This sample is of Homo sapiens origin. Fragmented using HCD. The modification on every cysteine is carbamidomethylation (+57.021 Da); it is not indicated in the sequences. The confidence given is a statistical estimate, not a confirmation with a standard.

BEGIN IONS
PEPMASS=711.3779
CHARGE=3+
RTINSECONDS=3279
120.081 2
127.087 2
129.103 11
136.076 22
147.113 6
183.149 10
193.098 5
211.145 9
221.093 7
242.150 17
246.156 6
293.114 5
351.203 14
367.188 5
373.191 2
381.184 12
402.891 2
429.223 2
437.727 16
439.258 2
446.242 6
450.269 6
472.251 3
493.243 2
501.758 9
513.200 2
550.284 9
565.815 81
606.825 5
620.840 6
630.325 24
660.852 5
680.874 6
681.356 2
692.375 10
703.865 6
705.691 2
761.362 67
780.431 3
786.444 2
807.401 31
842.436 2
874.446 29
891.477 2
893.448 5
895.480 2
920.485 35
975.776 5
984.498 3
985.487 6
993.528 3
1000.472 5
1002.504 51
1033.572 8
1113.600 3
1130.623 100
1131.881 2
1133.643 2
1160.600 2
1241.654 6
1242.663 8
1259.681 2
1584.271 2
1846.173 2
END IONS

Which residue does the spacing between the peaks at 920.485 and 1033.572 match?
Subtraction gives 113.087, which matches the residue mass of leucine or isoleucine (L/I) (113.084).

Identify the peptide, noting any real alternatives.
KAGGSASAMLQPLLDNQVGFK (0.99)

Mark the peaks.
1130.623 (y10), 565.815 (y10(2+)), 761.362 (b9), 1002.504 (b11), 920.485 (y8), 807.401 (y7), 874.446 (b10), 630.325 (b8), 242.150 (internal LQ), 437.727 (b10(2+)), 351.203 (y3), 381.184 (b9(2+)), 129.103 (y1-H2O), 183.149 (internal PL-CO), 692.375 (y6), 211.145 (internal PL), 550.284 (b12(2+)), 501.758 (b11(2+)), 1033.572 (y9), 1242.663 (y11-NH3 isotope), 620.840 (y11-H2O(2+)), 985.487 (b11-NH3), 1241.654 (y11-NH3), 147.113 (y1), 450.269 (y4), 606.825 (b13(2+)), 472.251 (b6), 984.498 (b11-H2O), 1113.600 (y10-NH3), 439.258 (internal PLLD), 120.081 (F immonium), 681.356 (internal PLLDNQ), 493.243 (b11-NH3(2+)), 373.191 (internal MLQ)